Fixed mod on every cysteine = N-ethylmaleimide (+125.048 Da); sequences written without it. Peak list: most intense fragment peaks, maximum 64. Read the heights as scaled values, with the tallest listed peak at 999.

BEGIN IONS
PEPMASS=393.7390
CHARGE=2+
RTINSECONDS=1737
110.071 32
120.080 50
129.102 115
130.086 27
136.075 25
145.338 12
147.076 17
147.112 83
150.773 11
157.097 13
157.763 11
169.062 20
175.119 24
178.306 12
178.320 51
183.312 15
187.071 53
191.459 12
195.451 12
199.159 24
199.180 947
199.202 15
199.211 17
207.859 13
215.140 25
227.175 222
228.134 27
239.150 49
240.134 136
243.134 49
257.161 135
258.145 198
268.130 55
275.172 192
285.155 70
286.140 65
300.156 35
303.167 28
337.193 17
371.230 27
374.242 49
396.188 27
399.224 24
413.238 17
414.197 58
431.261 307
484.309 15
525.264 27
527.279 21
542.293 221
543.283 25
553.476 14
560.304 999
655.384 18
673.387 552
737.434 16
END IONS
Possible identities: {"LLEGVQK": 0.99}
Mods: none
Monoisotopic mass: 785.4647 Da
Precursor error: -1.6 ppm
Share of listed intensity explained: 87%
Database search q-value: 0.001
Precursor neutral mass: 785.463 Da
Residues the ladder does not order: none
What each peak is: 129.102 y1-H2O, 130.086 y1-NH3, 147.112 y1, 157.097 internal GV, 169.062 internal EG-H2O, 187.071 internal EG, 199.180 a2, 215.140 internal LE-CO, 227.175 b2, 228.134 internal VQ, 243.134 internal LE, 257.161 y2-H2O, 258.145 y2-NH3, 268.130 internal EGV-H2O, 275.172 y2, 285.155 internal GVQ, 286.140 internal EGV, 300.156 internal LEG, 337.193 y6(2+), 374.242 y3, 399.224 internal LEGV, 413.238 b4, 414.197 internal EGVQ, 431.261 y4, 542.293 y5-H2O, 543.283 y5-NH3, 560.304 y5, 655.384 y6-H2O, 673.387 y6

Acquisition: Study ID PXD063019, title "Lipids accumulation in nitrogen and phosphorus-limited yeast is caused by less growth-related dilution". Species listed for the study: Yarrowia lipolytica and Rhodotorula toruloides. Sample details: strain: IFO0880; material: cells; method: label-free data-dependent acquisition, Orbitrap Fusion Lumos. Peptides were produced with trypsin as the protease. The fragments were produced by HCD.